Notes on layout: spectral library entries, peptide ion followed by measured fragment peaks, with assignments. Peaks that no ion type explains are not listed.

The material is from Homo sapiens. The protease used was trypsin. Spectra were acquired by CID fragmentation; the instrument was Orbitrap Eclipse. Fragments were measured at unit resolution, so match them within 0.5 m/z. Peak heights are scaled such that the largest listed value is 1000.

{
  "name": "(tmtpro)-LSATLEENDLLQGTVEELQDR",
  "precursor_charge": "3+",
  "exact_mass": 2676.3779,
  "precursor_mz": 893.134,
  "moz": [418.23, 531.28, 639.47, 644.45, 660.33, 661.48, 695.83, 700.90, 752.54, 771.39, 789.42, 806.52, 919.57, 936.14, 944.69, 989.50, 1009.80, 1028.54, 1046.52, 1047.51, 1065.14, 1074.16, 1121.66, 1130.83, 1174.60, 1175.54, 1277.63, 1287.58, 1390.70, 1503.82, 1504.86],
  "int": [231, 202, 348, 81, 326, 83, 588, 86, 676, 73, 488, 71, 167, 1000, 69, 128, 123, 168, 505, 162, 151, 276, 85, 366, 173, 84, 106, 104, 152, 148, 80],
  "label": ["y3", "y4", "b9++", "y11++", "y5", "y5 M+1", "b10++", "y12++", "b11++", "y6-H2O", "y6", "y14-H2O++", "b6", "b15-H2O++", "y16++", "y8", "b16++", "y9-H2O", "y9", "y9 M+1", "b17-H2O++", "b17++", "b18-H2O++ or y20-H2O++", "b18++ or y20++", "y10", "y10 M+1", "b9", "y11", "b10", "b11", "b11 M+1"]
}
ID confidence: 99%